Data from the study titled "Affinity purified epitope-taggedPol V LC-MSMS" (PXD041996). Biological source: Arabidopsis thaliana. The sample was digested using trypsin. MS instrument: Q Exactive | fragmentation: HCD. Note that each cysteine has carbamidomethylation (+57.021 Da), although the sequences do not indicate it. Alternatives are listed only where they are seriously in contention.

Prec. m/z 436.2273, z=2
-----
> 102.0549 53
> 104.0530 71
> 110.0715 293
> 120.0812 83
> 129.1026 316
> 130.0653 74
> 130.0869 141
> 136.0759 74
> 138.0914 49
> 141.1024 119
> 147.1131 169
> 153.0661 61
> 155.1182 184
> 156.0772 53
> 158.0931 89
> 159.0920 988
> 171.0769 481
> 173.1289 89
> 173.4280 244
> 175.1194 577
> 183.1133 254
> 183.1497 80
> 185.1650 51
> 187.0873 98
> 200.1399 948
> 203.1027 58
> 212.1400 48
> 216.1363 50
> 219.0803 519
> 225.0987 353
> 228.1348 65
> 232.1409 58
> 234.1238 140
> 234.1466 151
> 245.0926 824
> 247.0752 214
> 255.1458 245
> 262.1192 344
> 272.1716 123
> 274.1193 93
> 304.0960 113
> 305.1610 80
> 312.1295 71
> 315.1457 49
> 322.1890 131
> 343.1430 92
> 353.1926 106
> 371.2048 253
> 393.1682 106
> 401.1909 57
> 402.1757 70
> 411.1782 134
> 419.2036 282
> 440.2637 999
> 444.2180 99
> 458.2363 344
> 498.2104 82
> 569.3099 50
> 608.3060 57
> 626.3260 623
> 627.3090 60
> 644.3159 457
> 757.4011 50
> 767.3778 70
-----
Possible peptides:
  NIWSHSK: 50%
  NLWSHSK: 50%
Leucine and isoleucine cannot be told apart here.
Precursor neutral mass: 870.440 Da
Annotated peaks for the first candidate: y1 (147.11), y2 (234.15), y3 (371.20), y4 (458.24), y5 (644.32), y6 (757.40), b2 (228.13), y1-H2O (129.10), y1-NH3 (130.09), y2-H2O (216.14), y3-H2O (353.19), a2 (200.14), int. SHS (312.13), int. WSH-H2O (393.17), int. WSH (411.18), int. WSHS (498.21), immonium H (110.07), immonium W (159.09)